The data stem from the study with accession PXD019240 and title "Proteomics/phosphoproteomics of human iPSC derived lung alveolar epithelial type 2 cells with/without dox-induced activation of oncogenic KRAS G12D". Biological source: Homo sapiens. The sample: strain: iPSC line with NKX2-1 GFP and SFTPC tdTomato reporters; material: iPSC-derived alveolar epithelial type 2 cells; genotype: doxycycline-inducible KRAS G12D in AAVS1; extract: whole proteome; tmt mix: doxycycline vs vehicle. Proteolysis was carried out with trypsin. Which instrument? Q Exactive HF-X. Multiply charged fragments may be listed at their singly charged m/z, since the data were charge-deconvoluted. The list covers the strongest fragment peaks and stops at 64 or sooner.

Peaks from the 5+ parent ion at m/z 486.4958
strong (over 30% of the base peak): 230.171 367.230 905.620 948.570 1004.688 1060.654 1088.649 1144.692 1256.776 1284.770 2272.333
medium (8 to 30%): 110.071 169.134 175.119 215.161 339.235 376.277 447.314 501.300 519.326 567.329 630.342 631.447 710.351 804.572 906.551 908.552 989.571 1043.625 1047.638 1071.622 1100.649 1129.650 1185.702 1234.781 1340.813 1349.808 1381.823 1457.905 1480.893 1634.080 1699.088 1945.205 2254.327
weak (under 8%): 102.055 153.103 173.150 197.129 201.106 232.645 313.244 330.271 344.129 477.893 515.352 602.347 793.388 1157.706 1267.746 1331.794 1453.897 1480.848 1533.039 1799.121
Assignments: E immonium (102.06), y1+ (175.12), cleaved tag (230.17), b2+ (501.30), y2-NH3+ (515.35), a3+ (602.35), b3+ (630.34), y3+ (631.45), y6+ (948.57), y7+ (1047.64), a5+ (1060.65), b5-NH3+ (1071.62), b5+ (1088.65), y8+ (1144.69), a6+ (1157.71), b6+ (1185.70), a7+ (1256.78), b7-NH3+ (1267.75), b7+ (1284.77), y10+ (1340.81), b8+ (1381.82), b9+ (1480.89), y12+ (1799.12), b14+ (2254.33)
Interpretation: [TMT6plex]-RDETK[TMT6plex]PVPVTSEVK[TMT6plex]R
Reliability: 0.99
Other possibilities: none
Formula: C98[13C]12H189N26[15N]3O31
Calculated mass: 2427.4418 Da
Precursor mass error: +0.3 ppm
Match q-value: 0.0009
Source protein: N-acetyltransferase ESCO1 (ESCO1, Q5FWF5)
Protein positions: 234-248
Taxon: Homo sapiens
Precursor neutral mass: 2427.443 Da